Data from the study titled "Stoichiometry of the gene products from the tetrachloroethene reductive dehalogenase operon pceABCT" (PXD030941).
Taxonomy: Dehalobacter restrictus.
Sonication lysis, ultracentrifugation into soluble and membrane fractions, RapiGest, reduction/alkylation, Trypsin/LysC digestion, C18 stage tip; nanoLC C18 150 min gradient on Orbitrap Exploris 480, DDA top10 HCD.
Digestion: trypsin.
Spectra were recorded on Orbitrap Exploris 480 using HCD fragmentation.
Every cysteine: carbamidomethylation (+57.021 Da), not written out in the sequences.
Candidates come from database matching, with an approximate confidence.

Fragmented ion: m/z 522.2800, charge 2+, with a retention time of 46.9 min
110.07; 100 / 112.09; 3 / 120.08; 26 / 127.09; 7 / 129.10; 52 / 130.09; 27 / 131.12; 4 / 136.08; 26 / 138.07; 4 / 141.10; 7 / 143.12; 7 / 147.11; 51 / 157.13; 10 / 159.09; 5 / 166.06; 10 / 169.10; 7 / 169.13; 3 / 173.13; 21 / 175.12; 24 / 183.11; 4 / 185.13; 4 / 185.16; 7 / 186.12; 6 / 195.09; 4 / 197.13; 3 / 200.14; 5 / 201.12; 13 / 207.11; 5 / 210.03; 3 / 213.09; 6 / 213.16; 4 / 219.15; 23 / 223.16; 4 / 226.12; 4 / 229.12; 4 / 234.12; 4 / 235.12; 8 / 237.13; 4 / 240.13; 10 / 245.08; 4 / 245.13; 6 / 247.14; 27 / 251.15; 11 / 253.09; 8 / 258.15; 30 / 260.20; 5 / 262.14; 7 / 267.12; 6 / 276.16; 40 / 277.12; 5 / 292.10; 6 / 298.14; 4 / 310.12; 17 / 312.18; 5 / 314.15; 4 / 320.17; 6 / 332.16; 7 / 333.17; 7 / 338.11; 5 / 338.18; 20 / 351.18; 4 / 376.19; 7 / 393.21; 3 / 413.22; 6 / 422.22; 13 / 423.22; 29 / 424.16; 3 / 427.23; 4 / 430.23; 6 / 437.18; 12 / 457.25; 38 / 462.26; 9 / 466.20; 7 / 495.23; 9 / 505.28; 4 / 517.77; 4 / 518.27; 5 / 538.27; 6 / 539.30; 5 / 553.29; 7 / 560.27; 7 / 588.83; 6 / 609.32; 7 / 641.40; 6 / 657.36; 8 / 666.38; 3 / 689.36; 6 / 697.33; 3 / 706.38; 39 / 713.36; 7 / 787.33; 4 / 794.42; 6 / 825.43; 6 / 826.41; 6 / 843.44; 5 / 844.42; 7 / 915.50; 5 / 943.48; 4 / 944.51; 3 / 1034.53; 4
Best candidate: TVHPFSIDK
Assignment confidence: near certain, 99%
Mods: none | Chemical formula: C48H74N12O14 | Theoretical neutral mass: 1042.5447 Da | Error: +0.7 ppm | Explained intensity: 41% | Bonds covered: 6 of 8 | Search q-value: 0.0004 | Protein: Nickel-dependent hydrogenase large subunit (GQ588_03000, A0A857DEJ3) | Neutral mass: 1042.545 Da | Peptide ends: one end was not made by the enzyme | Order not shown by the fragments: T1-V2, S6-I7
Annotation: 147.11: y_1+, 262.14: y_2+, 462.26: y_4+, 609.32: y_5+, 706.38: y_6+, 843.44: y_7+, 422.22: y_7++, 201.12: b_2+, 338.18: b_3+, 129.10: y_1-H2O+, 130.09: y_1-NH3+, 825.43: y_7-H2O+, 826.41: y_7-NH3+, 413.22: y_7-H2O++, 183.11: b_2-H2O+, 320.17: b_3-H2O+, 173.13: a_2+, 314.15: int(PFS-H2O), 332.16: int(PFS), 560.27: int(PFSID), 110.07: imm. H, 120.08: imm. F